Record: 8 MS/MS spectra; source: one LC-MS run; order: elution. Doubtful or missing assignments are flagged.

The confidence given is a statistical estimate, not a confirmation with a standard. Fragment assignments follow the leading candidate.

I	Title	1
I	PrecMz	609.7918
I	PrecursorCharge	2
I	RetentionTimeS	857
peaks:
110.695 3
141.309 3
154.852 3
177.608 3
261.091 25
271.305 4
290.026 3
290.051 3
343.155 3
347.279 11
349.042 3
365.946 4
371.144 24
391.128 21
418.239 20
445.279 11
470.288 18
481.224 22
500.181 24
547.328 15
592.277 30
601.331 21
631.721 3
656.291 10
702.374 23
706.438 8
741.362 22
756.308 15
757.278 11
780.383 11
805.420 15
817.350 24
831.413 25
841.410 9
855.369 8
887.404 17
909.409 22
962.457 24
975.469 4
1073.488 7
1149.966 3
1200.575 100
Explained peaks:
* 445.28 = y_4
* 702.37 = y_6
* 831.41 = y_7
* 962.46 = y_8
* 1073.49 = y_9-NH3
* 371.14 = b_3-NH3
* 500.18 = b_4-NH3
* 756.31 = b_6-H2O
* 757.28 = b_6-NH3
* 855.37 = b_7-H2O
Plausible peptides:
1. QQMEEQVAQK (85%)
2. other (15%)
Theoretical neutral mass: 1217.5710 Da; Precursor error: -1.6 ppm; Organism: Homo sapiens; Observed mass: 1217.569 Da

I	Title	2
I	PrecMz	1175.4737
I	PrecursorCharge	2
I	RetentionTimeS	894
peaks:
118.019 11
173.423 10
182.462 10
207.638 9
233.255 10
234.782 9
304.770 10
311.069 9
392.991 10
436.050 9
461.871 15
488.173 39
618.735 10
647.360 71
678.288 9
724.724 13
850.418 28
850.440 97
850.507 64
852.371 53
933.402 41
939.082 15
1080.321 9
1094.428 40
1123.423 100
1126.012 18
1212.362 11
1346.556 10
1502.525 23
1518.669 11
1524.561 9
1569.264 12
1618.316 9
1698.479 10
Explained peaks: -
Plausible peptides: no reliable match
Observed mass: 2348.933 Da

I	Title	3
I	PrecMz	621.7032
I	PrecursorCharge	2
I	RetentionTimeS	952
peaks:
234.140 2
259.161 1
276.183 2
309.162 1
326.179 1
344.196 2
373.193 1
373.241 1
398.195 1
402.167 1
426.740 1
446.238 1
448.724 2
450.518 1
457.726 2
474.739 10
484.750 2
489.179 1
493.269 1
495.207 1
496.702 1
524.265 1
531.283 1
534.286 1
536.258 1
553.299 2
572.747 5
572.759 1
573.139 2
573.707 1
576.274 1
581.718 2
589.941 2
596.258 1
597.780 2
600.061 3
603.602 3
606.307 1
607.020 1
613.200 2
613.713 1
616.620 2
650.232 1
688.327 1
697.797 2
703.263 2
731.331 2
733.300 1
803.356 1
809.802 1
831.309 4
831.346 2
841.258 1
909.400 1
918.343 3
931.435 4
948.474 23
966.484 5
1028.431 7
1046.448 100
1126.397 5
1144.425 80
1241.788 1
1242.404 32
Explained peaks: -
Plausible peptides: unknown
Observed mass: 1241.392 Da

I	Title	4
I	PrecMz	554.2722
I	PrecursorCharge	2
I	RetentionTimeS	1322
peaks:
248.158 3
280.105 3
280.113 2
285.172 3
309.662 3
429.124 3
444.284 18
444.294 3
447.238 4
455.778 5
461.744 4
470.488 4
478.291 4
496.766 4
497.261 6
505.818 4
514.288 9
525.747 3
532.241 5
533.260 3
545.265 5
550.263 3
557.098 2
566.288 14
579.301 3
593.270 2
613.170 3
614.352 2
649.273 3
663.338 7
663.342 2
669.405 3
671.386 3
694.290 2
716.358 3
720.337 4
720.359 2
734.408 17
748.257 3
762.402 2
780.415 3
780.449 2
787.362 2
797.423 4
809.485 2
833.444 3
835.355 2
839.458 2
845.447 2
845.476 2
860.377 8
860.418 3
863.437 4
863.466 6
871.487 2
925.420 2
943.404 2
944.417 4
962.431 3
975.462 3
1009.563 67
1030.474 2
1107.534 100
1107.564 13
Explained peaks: -
Plausible peptides: unknown
Observed mass: 1106.530 Da

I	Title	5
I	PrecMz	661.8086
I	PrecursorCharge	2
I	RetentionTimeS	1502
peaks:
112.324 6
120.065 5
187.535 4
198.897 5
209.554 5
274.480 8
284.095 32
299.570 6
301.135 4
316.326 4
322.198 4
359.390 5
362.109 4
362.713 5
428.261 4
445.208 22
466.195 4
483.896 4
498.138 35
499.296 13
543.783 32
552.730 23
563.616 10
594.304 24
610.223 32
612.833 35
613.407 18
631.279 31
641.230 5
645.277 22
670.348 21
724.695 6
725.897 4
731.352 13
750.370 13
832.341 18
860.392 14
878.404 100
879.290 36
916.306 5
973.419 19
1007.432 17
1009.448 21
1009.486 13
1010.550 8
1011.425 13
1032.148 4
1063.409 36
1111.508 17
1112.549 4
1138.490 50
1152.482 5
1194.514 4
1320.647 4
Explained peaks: -
Plausible peptides: unassigned
Observed mass: 1321.603 Da

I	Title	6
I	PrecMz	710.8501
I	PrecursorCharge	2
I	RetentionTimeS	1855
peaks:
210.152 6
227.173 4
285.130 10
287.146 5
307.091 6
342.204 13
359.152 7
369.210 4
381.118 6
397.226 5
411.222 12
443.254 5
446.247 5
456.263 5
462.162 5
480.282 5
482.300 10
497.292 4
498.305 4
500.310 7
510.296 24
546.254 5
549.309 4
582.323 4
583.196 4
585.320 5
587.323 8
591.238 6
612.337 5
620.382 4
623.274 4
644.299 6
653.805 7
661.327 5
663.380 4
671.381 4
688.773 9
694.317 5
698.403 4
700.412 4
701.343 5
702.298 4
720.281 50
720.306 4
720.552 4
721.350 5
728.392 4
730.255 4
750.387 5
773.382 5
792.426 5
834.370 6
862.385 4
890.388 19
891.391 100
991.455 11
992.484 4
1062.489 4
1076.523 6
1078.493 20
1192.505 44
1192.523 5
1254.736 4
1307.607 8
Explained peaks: -
Plausible peptides: not identified
Observed mass: 1419.686 Da

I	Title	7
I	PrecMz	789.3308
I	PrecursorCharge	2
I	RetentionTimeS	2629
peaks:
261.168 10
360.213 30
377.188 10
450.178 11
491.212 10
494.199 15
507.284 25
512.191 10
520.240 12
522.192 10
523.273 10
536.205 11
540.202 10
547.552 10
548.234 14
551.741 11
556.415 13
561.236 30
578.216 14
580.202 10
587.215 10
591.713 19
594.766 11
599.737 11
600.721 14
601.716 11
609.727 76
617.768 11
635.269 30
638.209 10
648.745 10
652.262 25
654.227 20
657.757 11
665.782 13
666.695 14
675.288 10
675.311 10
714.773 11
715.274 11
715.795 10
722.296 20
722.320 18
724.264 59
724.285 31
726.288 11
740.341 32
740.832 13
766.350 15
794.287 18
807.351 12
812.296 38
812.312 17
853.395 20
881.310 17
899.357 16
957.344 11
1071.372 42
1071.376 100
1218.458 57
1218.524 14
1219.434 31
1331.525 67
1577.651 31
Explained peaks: -
Plausible peptides: no reliable match
Observed mass: 1576.647 Da

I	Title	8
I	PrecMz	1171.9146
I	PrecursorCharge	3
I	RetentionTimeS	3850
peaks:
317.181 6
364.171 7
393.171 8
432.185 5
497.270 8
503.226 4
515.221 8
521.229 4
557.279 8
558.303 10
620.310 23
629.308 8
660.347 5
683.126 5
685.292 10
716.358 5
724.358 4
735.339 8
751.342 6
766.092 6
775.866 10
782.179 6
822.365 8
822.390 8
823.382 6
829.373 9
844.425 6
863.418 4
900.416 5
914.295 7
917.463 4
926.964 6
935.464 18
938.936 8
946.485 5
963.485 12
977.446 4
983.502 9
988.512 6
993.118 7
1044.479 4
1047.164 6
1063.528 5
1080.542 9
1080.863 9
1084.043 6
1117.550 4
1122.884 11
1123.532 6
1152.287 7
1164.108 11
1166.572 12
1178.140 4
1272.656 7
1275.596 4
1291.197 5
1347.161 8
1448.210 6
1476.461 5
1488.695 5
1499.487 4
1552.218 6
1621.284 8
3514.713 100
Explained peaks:
* 844.43 = y_15 2+
* 1122.88 = y_31 3+
* 521.23 = b_5
* 620.31 = b_6
* 751.34 = b_7
* 822.39 = b_8
* 935.46 = b_9
* 1063.53 = b_10
* 1117.55 = y_20-NH3 2+
* 432.19 = b_4-H2O
* 503.23 = b_5-H2O
* 917.46 = b_9-H2O
Plausible peptides:
1. FQSSAVMALQEASEAYLVGLFEDTNLC(cam)AIHAK (60%)
2. other (40%)
Observed mass: 3512.722 Da

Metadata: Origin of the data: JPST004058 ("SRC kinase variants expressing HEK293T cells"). Sample source (organism): Homo sapiens. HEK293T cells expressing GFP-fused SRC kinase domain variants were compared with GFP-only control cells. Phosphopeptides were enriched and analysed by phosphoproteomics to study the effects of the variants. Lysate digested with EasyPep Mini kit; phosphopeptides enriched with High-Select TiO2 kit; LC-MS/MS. The sample: strain: HEK293T; material: cell lysate; extract: TiO2 phosphopeptide enrichment; genotype: GFP only (control). Digestion: trypsin.